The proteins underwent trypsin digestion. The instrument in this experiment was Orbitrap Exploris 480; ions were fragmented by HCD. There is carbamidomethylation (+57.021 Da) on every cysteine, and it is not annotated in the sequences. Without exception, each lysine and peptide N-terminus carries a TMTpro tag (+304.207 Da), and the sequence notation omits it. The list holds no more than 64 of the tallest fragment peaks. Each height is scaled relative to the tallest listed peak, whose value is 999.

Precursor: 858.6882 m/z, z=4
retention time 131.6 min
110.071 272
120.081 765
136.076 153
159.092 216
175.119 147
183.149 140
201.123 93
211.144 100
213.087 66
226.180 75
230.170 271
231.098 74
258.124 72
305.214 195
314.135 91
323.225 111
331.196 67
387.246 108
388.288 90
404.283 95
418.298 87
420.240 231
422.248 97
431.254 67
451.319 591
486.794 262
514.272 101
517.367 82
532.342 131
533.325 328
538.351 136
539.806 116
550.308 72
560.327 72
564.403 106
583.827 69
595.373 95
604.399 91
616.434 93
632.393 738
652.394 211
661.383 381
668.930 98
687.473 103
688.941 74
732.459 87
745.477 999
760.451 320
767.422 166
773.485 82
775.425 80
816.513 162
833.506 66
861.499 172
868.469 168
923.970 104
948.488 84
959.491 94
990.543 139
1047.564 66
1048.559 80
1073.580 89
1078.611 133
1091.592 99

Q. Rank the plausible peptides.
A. NLEVTETFDGEVSLAWEEPLTDGGSK [0.99]

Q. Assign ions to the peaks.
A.
120.081	F immonium
159.092	W immonium
305.214	cleaved tag
451.319	y1
532.342	b2
538.351	y2
539.806	y8^2
595.373	y3
652.394	y4
661.383	b3
732.459	a4
760.451	b4
767.422	y5
833.506	a5
861.499	b5
868.469	y6
990.543	b6
1073.580	b7-H2O
1078.611	y8
1091.592	b7

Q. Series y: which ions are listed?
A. y1, y2, y3, y4, y5, y6 and y8.

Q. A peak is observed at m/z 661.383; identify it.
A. At m/z 661.383: b3, corresponding to the first 3 residues (NLE), charge 1+.

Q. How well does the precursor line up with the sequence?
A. Theory gives m/z 858.6892; the error is then -1.2 ppm.

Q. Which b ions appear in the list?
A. b2, b3, b4, b5, b6 and b7.